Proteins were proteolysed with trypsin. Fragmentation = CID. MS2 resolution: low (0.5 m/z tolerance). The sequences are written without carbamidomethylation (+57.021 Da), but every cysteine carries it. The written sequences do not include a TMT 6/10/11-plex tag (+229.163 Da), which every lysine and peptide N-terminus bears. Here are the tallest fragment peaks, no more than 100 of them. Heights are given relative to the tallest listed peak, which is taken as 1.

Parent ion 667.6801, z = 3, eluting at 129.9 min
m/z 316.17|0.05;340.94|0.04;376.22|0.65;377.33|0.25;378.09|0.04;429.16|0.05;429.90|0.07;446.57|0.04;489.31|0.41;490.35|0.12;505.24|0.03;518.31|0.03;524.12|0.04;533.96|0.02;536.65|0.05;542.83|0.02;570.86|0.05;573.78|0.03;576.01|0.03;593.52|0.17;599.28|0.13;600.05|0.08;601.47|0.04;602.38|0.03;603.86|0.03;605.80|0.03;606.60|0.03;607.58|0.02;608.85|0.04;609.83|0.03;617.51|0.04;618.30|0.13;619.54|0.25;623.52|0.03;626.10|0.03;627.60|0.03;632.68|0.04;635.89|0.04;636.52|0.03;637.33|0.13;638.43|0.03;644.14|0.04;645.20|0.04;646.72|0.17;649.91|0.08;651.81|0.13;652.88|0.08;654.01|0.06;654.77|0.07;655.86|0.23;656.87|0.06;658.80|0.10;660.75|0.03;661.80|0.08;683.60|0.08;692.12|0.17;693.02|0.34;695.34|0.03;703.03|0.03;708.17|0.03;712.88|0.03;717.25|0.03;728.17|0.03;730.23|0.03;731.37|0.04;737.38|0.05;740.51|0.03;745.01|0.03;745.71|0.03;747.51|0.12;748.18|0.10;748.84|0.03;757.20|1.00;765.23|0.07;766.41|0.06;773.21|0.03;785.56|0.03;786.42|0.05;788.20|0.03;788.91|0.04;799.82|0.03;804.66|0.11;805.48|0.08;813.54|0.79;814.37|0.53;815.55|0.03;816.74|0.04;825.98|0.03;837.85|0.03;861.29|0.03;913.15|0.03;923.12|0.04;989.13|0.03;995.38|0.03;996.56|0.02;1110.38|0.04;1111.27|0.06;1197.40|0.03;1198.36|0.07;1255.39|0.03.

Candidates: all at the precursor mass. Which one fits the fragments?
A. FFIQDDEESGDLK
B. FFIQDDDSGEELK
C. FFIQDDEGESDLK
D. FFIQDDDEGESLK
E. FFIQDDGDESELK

Choice B (FFIQDDDSGEELK).

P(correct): 0.99
Fragment ions: 757.20 is b11++, 813.54 is b12++, 376.22 is y1, 489.31 is y2, 692.12 is b10++, 637.33 is b3, 599.28 is b8++, 618.30 is y3, 490.35 is y2 13C, 747.51 is y4, 661.80 is precursor-H2O+++, 683.60 is b10-H2O++, 524.12 is b2, 1110.38 is b7, 1197.40 is b8, 995.38 is b6, 638.43 is b3 13C